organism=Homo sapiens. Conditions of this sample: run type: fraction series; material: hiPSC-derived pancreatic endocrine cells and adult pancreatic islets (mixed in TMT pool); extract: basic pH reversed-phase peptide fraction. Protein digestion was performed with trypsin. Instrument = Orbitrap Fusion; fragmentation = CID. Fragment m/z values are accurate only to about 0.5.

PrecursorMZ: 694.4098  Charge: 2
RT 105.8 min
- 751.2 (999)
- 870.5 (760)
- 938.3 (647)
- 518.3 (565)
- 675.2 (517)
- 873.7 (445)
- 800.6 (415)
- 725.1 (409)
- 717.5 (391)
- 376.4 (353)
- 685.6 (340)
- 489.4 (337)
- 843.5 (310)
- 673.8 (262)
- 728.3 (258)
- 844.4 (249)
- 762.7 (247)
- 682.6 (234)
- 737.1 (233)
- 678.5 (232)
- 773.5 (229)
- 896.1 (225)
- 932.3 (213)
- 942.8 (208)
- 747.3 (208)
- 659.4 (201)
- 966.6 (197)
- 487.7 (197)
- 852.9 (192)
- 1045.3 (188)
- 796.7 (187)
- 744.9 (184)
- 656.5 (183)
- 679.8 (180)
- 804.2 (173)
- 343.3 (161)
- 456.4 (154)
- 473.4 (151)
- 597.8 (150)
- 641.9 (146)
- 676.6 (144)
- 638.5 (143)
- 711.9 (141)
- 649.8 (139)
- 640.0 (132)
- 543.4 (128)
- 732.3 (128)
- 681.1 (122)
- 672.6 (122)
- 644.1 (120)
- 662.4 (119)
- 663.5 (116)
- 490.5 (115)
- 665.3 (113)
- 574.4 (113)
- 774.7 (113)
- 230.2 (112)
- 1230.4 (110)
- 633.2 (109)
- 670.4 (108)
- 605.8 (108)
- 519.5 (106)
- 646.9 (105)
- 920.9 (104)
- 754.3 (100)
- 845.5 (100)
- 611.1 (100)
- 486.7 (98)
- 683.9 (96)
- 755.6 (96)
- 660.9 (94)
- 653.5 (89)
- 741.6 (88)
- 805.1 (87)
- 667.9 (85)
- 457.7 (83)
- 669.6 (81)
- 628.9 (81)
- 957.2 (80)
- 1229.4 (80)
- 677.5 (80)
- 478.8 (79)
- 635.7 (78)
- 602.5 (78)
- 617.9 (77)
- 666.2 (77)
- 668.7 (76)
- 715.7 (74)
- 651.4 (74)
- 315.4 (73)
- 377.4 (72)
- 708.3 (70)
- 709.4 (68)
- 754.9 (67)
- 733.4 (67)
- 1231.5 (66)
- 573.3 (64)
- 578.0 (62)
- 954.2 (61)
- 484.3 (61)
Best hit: [TMT6plex]-LLSLVDSAGQR [very strong]
Precursor error: +1.2 ppm | Protein's organism: Homo sapiens | Residues whose order the peaks leave open: S7-R11
Fragment matches: 343.3 = b1 | 456.4 = b2 | 518.3 = y5 | 519.5 = y5 isotope | 543.4 = b3 | 633.2 = y6 | 656.5 = b4 | 685.6 = p-H2O++ | 732.3 = y7 | 733.4 = y7 isotope | 755.6 = b5 | 870.5 = b6 | 932.3 = y9